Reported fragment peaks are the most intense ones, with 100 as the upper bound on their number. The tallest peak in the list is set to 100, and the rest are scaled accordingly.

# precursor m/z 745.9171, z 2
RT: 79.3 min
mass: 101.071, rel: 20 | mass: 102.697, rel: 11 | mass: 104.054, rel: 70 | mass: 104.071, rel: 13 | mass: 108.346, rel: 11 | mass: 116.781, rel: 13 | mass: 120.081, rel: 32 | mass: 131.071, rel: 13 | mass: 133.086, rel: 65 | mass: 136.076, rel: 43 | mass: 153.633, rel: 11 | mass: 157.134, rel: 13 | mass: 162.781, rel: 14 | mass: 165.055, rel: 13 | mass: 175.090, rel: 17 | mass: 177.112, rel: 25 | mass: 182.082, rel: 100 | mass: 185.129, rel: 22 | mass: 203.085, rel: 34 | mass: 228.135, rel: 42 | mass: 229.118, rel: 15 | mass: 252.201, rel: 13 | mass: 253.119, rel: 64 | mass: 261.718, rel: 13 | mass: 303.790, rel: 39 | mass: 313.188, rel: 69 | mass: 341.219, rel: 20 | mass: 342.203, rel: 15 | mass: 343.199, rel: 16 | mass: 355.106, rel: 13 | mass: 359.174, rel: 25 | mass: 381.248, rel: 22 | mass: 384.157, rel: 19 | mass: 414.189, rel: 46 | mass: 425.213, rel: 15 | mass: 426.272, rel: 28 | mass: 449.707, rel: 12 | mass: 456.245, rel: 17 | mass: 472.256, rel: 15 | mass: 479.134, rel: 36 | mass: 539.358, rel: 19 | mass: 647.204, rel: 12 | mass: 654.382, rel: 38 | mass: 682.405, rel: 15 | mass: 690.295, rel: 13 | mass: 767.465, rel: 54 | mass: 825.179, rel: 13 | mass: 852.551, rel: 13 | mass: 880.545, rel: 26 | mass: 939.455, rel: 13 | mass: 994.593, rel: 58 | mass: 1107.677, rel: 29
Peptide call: IAQILDLINLMAY, 99%
Molecular formula: C69H115N15O19S
Calculated mass: 1489.8214 Da
Precursor error: -1.2 ppm
Cleavages seen: 11 of 12
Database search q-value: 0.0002
From protein: Acidic mammalian chitinase-like (LOC116307680, A0A6P8J1N3)
Precursor neutral mass: 1489.820 Da
What each peak is: 182.082 (y1) | 253.119 (y2) | 384.157 (y3) | 185.129 (b2) | 313.188 (b3) | 426.272 (b4) | 539.358 (b5) | 654.382 (b6) | 767.465 (b7) | 880.545 (b8) | 994.593 (b9) | 1107.677 (b10) | 157.134 (a2) | 852.551 (a8) | 175.090 (int(MA-CO)) | 203.085 (int(MA)) | 228.135 (int(IN)) | 229.118 (int(LD)) | 341.219 (int(LIN)) | 342.203 (int(ILD)) | 359.174 (int(NLM)) | 456.245 (int(DLIN)) | 472.256 (int(INLM)) | 101.071 (imm Q) | 104.054 (imm M) | 136.076 (imm Y)

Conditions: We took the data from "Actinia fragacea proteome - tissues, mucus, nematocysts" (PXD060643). The origin of the sample is Actinia fragacea. Conditions of this sample: extract: SDT buffer protein extract, trypsin digest. Protein digestion was performed with trypsin. Measured on Q Exactive HF (HCD).